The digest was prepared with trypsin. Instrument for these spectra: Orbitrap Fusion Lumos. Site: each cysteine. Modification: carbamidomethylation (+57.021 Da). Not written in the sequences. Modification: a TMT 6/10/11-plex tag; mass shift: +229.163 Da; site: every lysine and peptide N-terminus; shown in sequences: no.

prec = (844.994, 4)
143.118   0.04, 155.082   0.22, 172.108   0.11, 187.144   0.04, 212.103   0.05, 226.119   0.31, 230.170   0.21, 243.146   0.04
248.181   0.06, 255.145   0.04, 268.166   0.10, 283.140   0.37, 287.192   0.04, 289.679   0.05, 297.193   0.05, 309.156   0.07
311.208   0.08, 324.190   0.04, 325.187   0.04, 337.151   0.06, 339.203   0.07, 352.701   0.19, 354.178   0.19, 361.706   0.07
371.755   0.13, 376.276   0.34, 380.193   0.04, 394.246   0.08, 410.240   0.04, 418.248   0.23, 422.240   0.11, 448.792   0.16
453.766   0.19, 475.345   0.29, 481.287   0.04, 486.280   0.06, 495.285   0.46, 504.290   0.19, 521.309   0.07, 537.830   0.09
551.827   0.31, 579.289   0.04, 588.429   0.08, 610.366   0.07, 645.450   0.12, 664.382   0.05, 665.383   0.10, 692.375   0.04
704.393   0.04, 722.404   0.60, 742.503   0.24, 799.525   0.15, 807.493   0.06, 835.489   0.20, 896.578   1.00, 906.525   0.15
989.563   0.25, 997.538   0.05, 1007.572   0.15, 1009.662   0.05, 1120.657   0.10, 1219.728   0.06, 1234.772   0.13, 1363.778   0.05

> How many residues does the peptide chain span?
Number of residues: 34.

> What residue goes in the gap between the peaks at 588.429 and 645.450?
The residue matching the gap of 57.021 is glycine (G), residue mass 57.021.

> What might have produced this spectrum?
GPPPSGIATLVSGIAGGGAPGQAPGALPGPGLVK
Assignment confidence: 99%

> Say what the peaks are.
155.082 = internal PG; 212.103 = internal GPG; 226.119 = internal GAP; 230.170 = intact tag; 268.166 = internal LPG; 283.140 = internal PGQ; 287.192 = b1; 309.156 = internal PGPG; 325.187 = internal GPGL; 339.203 = internal PGAL; 354.178 = internal APGQ; 371.755 = y5++; 376.276 = y1; 422.240 = internal PGPGL; 448.792 = y7++; 475.345 = y2; 521.309 = internal PGPGLV; 588.429 = y3; 645.450 = y4; 665.383 = b5; 704.393 = b6-H2O; 722.404 = b6; 742.503 = y5; 799.525 = y6; 807.493 = a7; 835.489 = b7; 896.578 = y7; 906.525 = b8; 989.563 = b9-H2O; 1007.572 = b9; 1009.662 = y8; 1120.657 = b10; 1219.728 = b11; 1234.772 = y11; 1363.778 = b13